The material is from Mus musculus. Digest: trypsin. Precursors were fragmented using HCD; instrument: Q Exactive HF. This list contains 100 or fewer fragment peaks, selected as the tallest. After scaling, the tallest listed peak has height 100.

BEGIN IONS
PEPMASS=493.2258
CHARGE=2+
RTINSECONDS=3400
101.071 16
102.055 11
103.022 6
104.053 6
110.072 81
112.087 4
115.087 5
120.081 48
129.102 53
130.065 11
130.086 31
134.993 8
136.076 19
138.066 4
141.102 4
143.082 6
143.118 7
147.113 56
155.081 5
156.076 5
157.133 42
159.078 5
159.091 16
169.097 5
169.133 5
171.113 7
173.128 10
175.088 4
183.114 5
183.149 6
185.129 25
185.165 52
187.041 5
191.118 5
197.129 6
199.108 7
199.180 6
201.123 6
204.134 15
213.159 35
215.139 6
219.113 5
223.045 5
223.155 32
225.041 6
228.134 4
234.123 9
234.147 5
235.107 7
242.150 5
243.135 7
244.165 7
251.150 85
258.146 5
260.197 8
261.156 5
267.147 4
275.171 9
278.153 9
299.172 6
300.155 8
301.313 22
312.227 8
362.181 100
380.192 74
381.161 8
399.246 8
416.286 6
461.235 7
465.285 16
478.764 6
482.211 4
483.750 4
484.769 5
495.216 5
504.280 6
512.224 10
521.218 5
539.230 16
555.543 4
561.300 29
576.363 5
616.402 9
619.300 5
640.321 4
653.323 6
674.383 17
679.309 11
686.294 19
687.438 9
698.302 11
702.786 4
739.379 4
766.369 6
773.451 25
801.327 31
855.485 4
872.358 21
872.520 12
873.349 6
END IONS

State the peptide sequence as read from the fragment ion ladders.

The neutral mass of the precursor (m/z 493.2258, 2+) is 984.437 Da.

y series, reading in from the C-terminus, initial value water plus a proton (19.018):
y1 147.113: +128.095 = K
y2 278.153: +131.040 = M
y3 381.161: +103.008 = C
y4 482.211: +101.050 = T
y5 539.230: +57.019 = G
y6 686.294: +147.064 = F
y7 801.327: +115.033 = D
y8 872.358: +71.031 = A
The gap from the last y ion to the whole peptide (MH+) is 113.09, which corresponds to L/I

b ions in order from the N-terminus, measured from a proton (1.007):
b2 185.129: +184.122 = a mass that would fit A + L/I
b3 300.155: +115.026 = D

LADFGTCMK matches; calculated mass 984.441 Da. The mass differences alone cannot distinguish L from I.

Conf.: 0.99
Annotation:
| m/z | ion |
|---|---|
| 147.113 | y1 |
| 278.153 | y2 |
| 381.161 | y3 |
| 482.211 | y4 |
| 539.230 | y5 |
| 686.294 | y6 |
| 801.327 | y7 |
| 872.358 | y8 |
| 185.129 | b2 |
| 300.155 | b3 |
| 129.102 | y1-H2O |
| 130.086 | y1-NH3 |
| 521.218 | y5-H2O |
| 157.133 | a2 |
| 104.053 | immonium M |
| 120.081 | immonium F |